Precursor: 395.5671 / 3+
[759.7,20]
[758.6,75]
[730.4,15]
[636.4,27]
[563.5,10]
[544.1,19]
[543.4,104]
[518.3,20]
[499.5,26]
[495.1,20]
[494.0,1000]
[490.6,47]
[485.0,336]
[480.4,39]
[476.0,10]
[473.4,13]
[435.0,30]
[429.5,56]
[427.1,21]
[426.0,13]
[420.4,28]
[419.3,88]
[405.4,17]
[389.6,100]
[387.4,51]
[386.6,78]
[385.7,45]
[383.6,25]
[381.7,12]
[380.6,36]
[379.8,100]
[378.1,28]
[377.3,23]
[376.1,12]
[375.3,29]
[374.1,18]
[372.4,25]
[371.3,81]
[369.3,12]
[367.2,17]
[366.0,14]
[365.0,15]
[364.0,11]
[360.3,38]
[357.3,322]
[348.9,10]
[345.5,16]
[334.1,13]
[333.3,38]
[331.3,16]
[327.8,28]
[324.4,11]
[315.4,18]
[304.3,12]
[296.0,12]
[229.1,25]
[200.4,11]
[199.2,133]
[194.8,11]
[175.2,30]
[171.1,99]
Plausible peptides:
- VVEVPASN(+0.98)LKK (probable, 90%)
Modifications: deamidation on N8
Chemical formula: C53H93N13O17
Theoretical neutral mass: 1183.6812 Da
Precursor error: -1.5 ppm
Share of listed intensity explained: 50%
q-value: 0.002
Source protein: Small ribosomal subunit protein uS8 (rpsH, Q8A490)
Location: 22-32
Organism: Bacteroides thetaiotaomicron
Measured neutral mass: 1183.679 Da
Stretches of unproven order: P5-K11
Annotated peaks:
758.6 → y7
379.8 → y7²⁺
429.5 → y8²⁺
494.0 → y9²⁺
543.4 → y10²⁺
199.2 → b2
427.1 → b4
171.1 → a2
371.3 → y3-NH3 or y7-NH3²⁺
389.6 → precursor-H2O³⁺
759.7 → y7 isotope

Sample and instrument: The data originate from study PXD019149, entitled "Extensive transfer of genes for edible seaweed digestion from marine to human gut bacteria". The sample comes from Bacteroides thetaiotaomicron. Bacteroides thetaiotaomicron strain 3731 was grown on seaweed-derived carrageenan or galactose as the sole carbon source, in triplicate. Soluble, secreted and membrane proteomes were enriched and analysed by LC-MS/MS to find proteins used in seaweed polysaccharide degradation. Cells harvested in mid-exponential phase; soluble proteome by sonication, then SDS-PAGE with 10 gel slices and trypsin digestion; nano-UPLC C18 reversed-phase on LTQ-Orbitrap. Conditions of this sample: strain: 3731. The proteins were cleaved with trypsin. Instrument used: LTQ Orbitrap Classic. Fragmentation used: CID. Fragments were measured at unit resolution, so match them within 0.5 m/z.